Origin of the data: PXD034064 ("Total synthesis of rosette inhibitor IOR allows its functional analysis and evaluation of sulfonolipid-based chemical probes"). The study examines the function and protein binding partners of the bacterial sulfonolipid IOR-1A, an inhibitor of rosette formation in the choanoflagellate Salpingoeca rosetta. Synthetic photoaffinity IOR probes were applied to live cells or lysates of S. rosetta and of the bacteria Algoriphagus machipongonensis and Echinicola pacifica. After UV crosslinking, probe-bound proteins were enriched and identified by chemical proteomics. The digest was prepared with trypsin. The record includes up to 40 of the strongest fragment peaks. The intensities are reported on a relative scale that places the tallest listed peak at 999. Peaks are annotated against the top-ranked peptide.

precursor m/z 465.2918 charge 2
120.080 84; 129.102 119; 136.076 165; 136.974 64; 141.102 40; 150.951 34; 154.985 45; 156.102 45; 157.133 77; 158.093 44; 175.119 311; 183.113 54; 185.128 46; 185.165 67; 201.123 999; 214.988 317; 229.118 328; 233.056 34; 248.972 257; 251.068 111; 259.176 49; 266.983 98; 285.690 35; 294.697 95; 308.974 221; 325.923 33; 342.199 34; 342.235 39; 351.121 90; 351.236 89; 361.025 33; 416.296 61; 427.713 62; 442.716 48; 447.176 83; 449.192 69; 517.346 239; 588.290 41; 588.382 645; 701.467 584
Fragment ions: y1 (175.119) | y3 (416.296) | y4 (517.346) | y4(2+) (259.176) | y5 (588.382) | y5(2+) (294.697) | y6 (701.467) | y6(2+) (351.236) | b2 (229.118) | b3 (342.199) | y1-NH3 (158.093) | y5-H2O(2+) (285.690) | y6-H2O(2+) (342.235) | a2 (201.123) | internal-IA-CO (157.133) | internal-IA (185.128)
Rank 1: DIIATLKR
Match confidence: 99%
Elemental formula: C41H76N12O12
Calculated monoisotopic mass: 928.5706 Da
Mass error: -1.6 ppm
Backbone bonds with an ion: 5 of 7